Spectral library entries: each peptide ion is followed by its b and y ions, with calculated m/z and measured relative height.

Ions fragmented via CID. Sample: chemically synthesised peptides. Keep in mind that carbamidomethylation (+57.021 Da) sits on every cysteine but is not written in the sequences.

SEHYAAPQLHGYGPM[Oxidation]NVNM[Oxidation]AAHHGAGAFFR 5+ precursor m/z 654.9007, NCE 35
pic 217.0819 intensité 0.2 <b2>
pic 235.1315 intensité 0.9 <y3^2+>
pic 259.1057 intensité 0.1 <b4^2+>
pic 270.6501 intensité 0.4 <y4^2+>
pic 288.1488 intensité 1.3 <y8^3+>
pic 299.1608 intensité 0.2 <y5^2+>
pic 322.1874 intensité 0.4 <y2>
pic 330.1428 intensité 0.6 <b6^2+>
pic 354.1408 intensité 4.0 <b3>
pic 363.1901 intensité 0.5 <y7^2+>
pic 381.1932 intensité 0.2 <y11^3+>
pic 431.7196 intensité 2.1 <y8^2+>
pic 442.6985 intensité 2.3 <b8^2+>
pic 452.2107 intensité 0.2 <b12^3+>
pic 468.2193 intensité 9.4 <y13^3+>
pic 469.2558 intensité 2.2 <y3>
pic 499.2405 intensité 1.7 <b9^2+>
pic 500.2490 intensité 3.8 <y9^2+>
pic 501.2421 intensité 5.9 <y14^3+>
pic 503.5688 intensité 4.0 <b14^3+>
pic 517.2042 intensité 4.7 <b4>
pic 535.7676 intensité 4.8 <y10^2+>
pic 539.2564 intensité 5.6 <y15^3+>
pic 540.2929 intensité 2.2 <y4>
pic 552.5806 intensité 12.2 <b15^3+>
pic 571.2861 intensité 10.3 <y11^2+>
pic 588.2413 intensité 3.0 <b5>
pic 588.2682 intensité 3.0 <y16^3+>
pic 590.5948 intensité 15.0 <b16^3+>
pic 596.2807 intensité 3.5 <b11^2+>
pic 597.3143 intensité 5.2 <y5>
pic 620.6191 intensité 3.1 <y17^3+>
pic 623.6177 intensité 21.2 <b17^3+>
pic 639.6263 intensité 6.1 <y18^3+>
pic 644.8038 intensité 22.0 <y12^2+>
pic 659.2784 intensité 2.1 <b6>
pic 661.6320 intensité 1.8 <b18^3+>
pic 668.3515 intensité 2.5 <y6>
pic 677.8124 intensité 6.2 <b12^2+>
pic 701.8253 intensité 100.0 <y13^2+>
pic 706.3231 intensité 44.1 <b13^2+>
pic 710.6438 intensité 6.9 <b19^3+>
pic 712.9879 intensité 3.4 <y20^3+>
pic 725.3729 intensité 3.8 <y7>
pic 734.3228 intensité 1.2 <b20^3+>
pic 751.3595 intensité 9.2 <y14^2+>
pic 754.8495 intensité 2.0 <b14^2+>
pic 756.3311 intensité 2.6 <b7>
pic 758.0018 intensité 1.9 <b21^3+>
pic 758.6742 intensité 7.2 <y21^3+>
pic 796.3689 intensité 4.7 <y22^3+>
pic 803.6882 intensité 0.7 <b22^3+>
pic 808.3810 intensité 21.4 <y15^2+>
pic 828.3672 intensité 20.7 <b15^2+>
pic 839.0551 intensité 0.6 <y23^3+>
pic 849.3745 intensité 1.5 <b23^3+>
pic 862.4318 intensité 2.3 <y8>
pic 868.3816 intensité 0.9 <b24^3+>
pic 884.3897 intensité 2.0 <b8>
pic 885.3887 intensité 33.8 <b16^2+>
pic 892.0607 intensité 0.4 <b25^3+>
pic 911.0678 intensité 1.0 <b26^3+>
pic 930.4250 intensité 0.4 <y17^2+>
pic 934.7468 intensité 2.5 <b27^3+>
pic 934.9229 intensité 2.5 <b17^2+>
pic 958.9358 intensité 0.1 <y18^2+>
pic 973.1185 intensité 0.3 <y27^3+>
pic 983.7697 intensité 0.6 <b28^3+>
pic 991.9443 intensité 1.1 <b18^2+>
pic 997.4738 intensité 1.7 <b9>
pic 999.4908 intensité 0.8 <y9>
pic 1040.4674 intensité 0.2 <y19^2+>
pic 1065.4620 intensité 0.4 <b19^2+>
pic 1068.9781 intensité 0.3 <y20^2+>
pic 1070.5278 intensité 0.3 <y10>
pic 1134.5327 intensité 0.5 <b10>
pic 1136.4991 intensité 0.5 <b21^2+>
pic 1137.5077 intensité 0.3 <y21^2+>
pic 1141.5649 intensité 0.2 <y11>
pic 1306.6053 intensité 0.1 <y24^2+>
pic 1354.6174 intensité 0.3 <b12>
pic 1411.6389 intensité 0.2 <b13>

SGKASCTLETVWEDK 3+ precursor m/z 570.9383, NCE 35
pic 196.0948 intensité 0.5 <y3^2+>
pic 216.1161 intensité 1.5 <b5^2+>
pic 262.1397 intensité 29.7 <y2>
pic 273.1557 intensité 26.6 <b3>
pic 289.1345 intensité 1.6 <y4^2+>
pic 296.1314 intensité 3.8 <b6^2+>
pic 338.6687 intensité 8.6 <y5^2+>
pic 344.1928 intensité 3.3 <b4>
pic 346.6552 intensité 13.7 <b7^2+>
pic 389.1925 intensité 60.7 <y6^2+>
pic 391.1823 intensité 25.0 <y3>
pic 403.1973 intensité 64.2 <b8^2+>
pic 431.2249 intensité 7.8 <b5>
pic 453.7138 intensité 22.1 <y7^2+>
pic 467.7186 intensité 76.6 <b9^2+>
pic 510.2558 intensité 14.3 <y8^2+>
pic 518.2424 intensité 49.5 <b10^2+>
pic 560.7797 intensité 9.5 <y9^2+>
pic 577.2617 intensité 89.9 <y4>
pic 591.2555 intensité 14.1 <b6>
pic 640.7950 intensité 3.8 <y10^2+>
pic 660.8163 intensité 18.2 <b12^2+>
pic 676.3301 intensité 31.8 <y5>
pic 692.3032 intensité 42.8 <b7>
pic 719.8296 intensité 4.1 <y12^2+>
pic 725.3376 intensité 37.7 <b13^2+>
pic 777.3777 intensité 70.9 <y6>
pic 782.8510 intensité 16.0 <b14^2+>
pic 805.3873 intensité 26.5 <b8>
pic 812.3878 intensité 1.8 <y14^2+>
pic 906.4203 intensité 100.0 <y7>
pic 934.4299 intensité 13.8 <b9>
pic 1019.5044 intensité 4.8 <y8>
pic 1035.4775 intensité 2.9 <b10>
pic 1120.5521 intensité 0.8 <y9>
pic 1134.5459 intensité 1.2 <b11>

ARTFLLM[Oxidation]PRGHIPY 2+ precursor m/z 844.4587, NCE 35
pic 279.1339 intensité 40.1 <y2>
pic 329.1932 intensité 5.5 <b3>
pic 392.2180 intensité 8.7 <y3>
pic 420.2298 intensité 2.6 <y7^2+>
pic 425.2362 intensité 2.5 <b7^2+>
pic 473.7626 intensité 0.9 <b8^2+>
pic 476.2616 intensité 5.0 <b4>
pic 529.2769 intensité 3.4 <y4>
pic 550.2895 intensité 3.8 <y9^2+>
pic 551.8131 intensité 6.7 <b9^2+>
pic 580.3239 intensité 5.0 <b10^2+>
pic 586.2984 intensité 8.6 <y5>
pic 589.3456 intensité 14.4 <b5>
pic 606.8315 intensité 0.3 <y10^2+>
pic 648.8533 intensité 26.8 <b11^2+>
pic 680.3657 intensité 2.7 <y11^2+>
pic 702.4297 intensité 23.5 <b6>
pic 705.3954 intensité 64.5 <b12^2+>
pic 730.8896 intensité 100.0 <y12^2+>
pic 742.3995 intensité 5.7 <y6>
pic 753.9218 intensité 29.7 <b13^2+>
pic 839.4523 intensité 4.6 <y7>
pic 849.4651 intensité 13.3 <b7>
pic 946.5179 intensité 0.5 <b8>
pic 986.4877 intensité 10.5 <y8>
pic 1099.5717 intensité 9.6 <y9>
pic 1102.6190 intensité 17.5 <b9>
pic 1159.6405 intensité 3.2 <b10>
pic 1212.6558 intensité 4.7 <y10>
pic 1296.6993 intensité 5.3 <b11>
pic 1359.7242 intensité 8.0 <y11>
pic 1409.7834 intensité 2.0 <b12>
pic 1460.7719 intensité 21.4 <y12>

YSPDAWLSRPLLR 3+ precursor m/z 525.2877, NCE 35
pic 175.1190 intensité 3.8 <y1>
pic 201.1472 intensité 0.2 <y3^2+>
pic 249.6736 intensité 0.4 <y4^2+>
pic 251.1026 intensité 100.0 <b2>
pic 288.2030 intensité 0.1 <y2>
pic 327.7241 intensité 2.4 <y5^2+>
pic 371.2401 intensité 6.9 <y6^2+>
pic 401.2871 intensité 0.2 <y3>
pic 427.7822 intensité 9.8 <y7^2+>
pic 463.1823 intensité 1.1 <b4>
pic 498.3398 intensité 17.4 <y4>
pic 520.8218 intensité 0.2 <y8^2+>
pic 534.2195 intensité 1.1 <b5>
pic 538.7616 intensité 16.3 <b9^2+>
pic 556.3404 intensité 27.5 <y9^2+>
pic 587.2880 intensité 0.1 <b10^2+>
pic 643.8300 intensité 0.1 <b11^2+>
pic 654.4410 intensité 0.7 <y5>
pic 700.3721 intensité 0.5 <b12^2+>
pic 705.8962 intensité 66.7 <y12^2+>
pic 720.2988 intensité 1.3 <b6>
pic 741.4730 intensité 0.2 <y6>
pic 833.3828 intensité 1.1 <b7>
pic 854.5571 intensité 0.1 <y7>
pic 920.4149 intensité 0.3 <b8>
pic 1076.5160 intensité 0.1 <b9>

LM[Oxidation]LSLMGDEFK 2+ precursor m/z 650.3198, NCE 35
pic 261.1267 intensité 25.6 <b2>
pic 294.1812 intensité 5.2 <y2>
pic 374.2108 intensité 12.8 <b3>
pic 420.2020 intensité 0.2 <y7^2+>
pic 423.2238 intensité 3.9 <y3>
pic 461.2428 intensité 7.8 <b4>
pic 520.2601 intensité 0.6 <y9^2+>
pic 538.2507 intensité 4.0 <y4>
pic 574.3269 intensité 14.1 <b5>
pic 593.7778 intensité 17.7 <y10^2+>
pic 595.2722 intensité 38.4 <y5>
pic 705.3674 intensité 10.6 <b6>
pic 726.3127 intensité 38.6 <y6>
pic 762.3889 intensité 1.2 <b7>
pic 839.3968 intensité 18.6 <y7>
pic 877.4158 intensité 3.8 <b8>
pic 926.4288 intensité 52.3 <y8>
pic 1006.4584 intensité 5.9 <b9>
pic 1039.5128 intensité 100.0 <y9>
pic 1153.5269 intensité 3.0 <b10>
pic 1186.5482 intensité 2.4 <y10>

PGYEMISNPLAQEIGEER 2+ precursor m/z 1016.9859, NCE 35
pic 304.1616 intensité 2.9 <y2>
pic 318.1448 intensité 1.9 <b3>
pic 433.2041 intensité 1.6 <y3>
pic 447.1874 intensité 8.0 <b4>
pic 490.2256 intensité 13.6 <y4>
pic 571.2960 intensité 0.4 <y10^2+>
pic 578.2279 intensité 12.2 <b5>
pic 603.3097 intensité 11.0 <y5>
pic 628.3175 intensité 0.5 <y11^2+>
pic 691.3120 intensité 15.7 <b6>
pic 728.3755 intensité 0.6 <y13^2+>
pic 732.3522 intensité 13.6 <y6>
pic 778.3440 intensité 9.1 <b7>
pic 793.8958 intensité 0.4 <y14^2+>
pic 858.4171 intensité 2.8 <y15^2+>
pic 860.4108 intensité 18.6 <y7>
pic 892.3869 intensité 17.0 <b8>
pic 931.4479 intensité 21.7 <y8>
pic 939.9487 intensité 0.7 <y16^2+>
pic 968.4595 intensité 0.9 <y17^2+>
pic 989.4397 intensité 2.8 <b9>
pic 1044.5320 intensité 4.8 <y9>
pic 1102.5238 intensité 5.2 <b10>
pic 1141.5848 intensité 100.0 <y10>
pic 1173.5609 intensité 6.4 <b11>
pic 1255.6277 intensité 26.6 <y11>
pic 1301.6195 intensité 6.7 <b12>
pic 1342.6598 intensité 56.2 <y12>
pic 1430.6620 intensité 6.6 <b13>
pic 1455.7438 intensité 15.8 <y13>
pic 1543.7461 intensité 9.8 <b14>
pic 1586.7843 intensité 8.1 <y14>
pic 1600.7676 intensité 1.1 <b15>
pic 1715.8269 intensité 1.5 <y15>
pic 1729.8102 intensité 3.3 <b16>
pic 1858.8528 intensité 2.3 <b17>
pic 1935.9116 intensité 0.1 <y17>

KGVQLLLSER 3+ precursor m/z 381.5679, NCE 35
pic 143.0997 intensité 0.1 <b3^2+>
pic 152.5844 intensité 0.1 <y2^2+>
pic 175.1190 intensité 1.8 <y1>
pic 186.1237 intensité 0.1 <b2>
pic 196.1004 intensité 3.6 <y3^2+>
pic 207.1290 intensité 1.2 <b4^2+>
pic 252.6425 intensité 25.5 <y4^2+>
pic 263.6710 intensité 6.4 <b5^2+>
pic 285.1921 intensité 1.4 <b3>
pic 304.1616 intensité 7.0 <y2>
pic 309.1845 intensité 8.3 <y5^2+>
pic 320.2130 intensité 97.8 <b6^2+>
pic 365.7265 intensité 2.2 <y6^2+>
pic 376.7551 intensité 0.4 <b7^2+>
pic 391.1936 intensité 54.3 <y3>
pic 413.2507 intensité 7.9 <b4>
pic 420.2711 intensité 6.9 <b8^2+>
pic 429.7558 intensité 0.3 <y7^2+>
pic 479.2900 intensité 0.5 <y8^2+>
pic 504.2776 intensité 100.0 <y4>
pic 507.8008 intensité 0.6 <y9^2+>
pic 526.3348 intensité 62.6 <b5>
pic 617.3617 intensité 5.3 <y5>
pic 639.4188 intensité 36.8 <b6>
pic 730.4457 intensité 0.2 <y6>
pic 752.5029 intensité 2.3 <b7>